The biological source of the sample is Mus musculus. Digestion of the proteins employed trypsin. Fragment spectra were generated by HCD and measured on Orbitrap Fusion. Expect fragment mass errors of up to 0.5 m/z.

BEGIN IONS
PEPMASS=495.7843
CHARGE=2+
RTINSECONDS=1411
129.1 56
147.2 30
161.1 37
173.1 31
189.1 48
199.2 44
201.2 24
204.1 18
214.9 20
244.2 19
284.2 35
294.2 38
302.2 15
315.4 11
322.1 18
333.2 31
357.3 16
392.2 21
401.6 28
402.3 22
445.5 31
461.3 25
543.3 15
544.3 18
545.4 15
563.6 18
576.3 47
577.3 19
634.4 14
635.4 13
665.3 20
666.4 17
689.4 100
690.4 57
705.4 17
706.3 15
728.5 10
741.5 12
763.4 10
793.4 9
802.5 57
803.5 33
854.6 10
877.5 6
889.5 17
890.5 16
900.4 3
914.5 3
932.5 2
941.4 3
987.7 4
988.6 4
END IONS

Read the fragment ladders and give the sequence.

In neutral form, the 2+ precursor at m/z 495.7843 has a mass of 989.554 Da.

The y series is read from the C-terminus and starts from water plus a proton (19.018):
y1 147.2: +128.2 = K/Q
y2 333.2: +186.0 = W
y3 461.3: +128.1 = K/Q
y4 576.3: +115.0 = D
y5 689.4: +113.1 = L/I
y6 802.5: +113.1 = L/I
y7 889.5: +87.0 = S
End of the y ladder to MH+: 101.1 = T

b series | from N-terminus | start H+ (1.007):
b2 189.1: +188.1 = a mass that would fit G + M, or S + T
b3 302.2: +113.1 = L/I

Result: TSIIDKWK, 989.555 Da (calculated). The steps do not tell L from I or K from Q, so the letters chosen there are not shown by the ladders.

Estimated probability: 99%
What each peak is: 147.2: y1 | 333.2: y2 | 461.3: y3 | 576.3: y4 | 689.4: y5 | 802.5: y6 | 889.5: y7 | 445.5: y7(2+) | 189.1: b2 | 302.2: b3 | 129.1: y1-H2O | 284.2: b3-H2O | 161.1: a2 | 577.3: y4 13C | 690.4: y5 13C | 803.5: y6 13C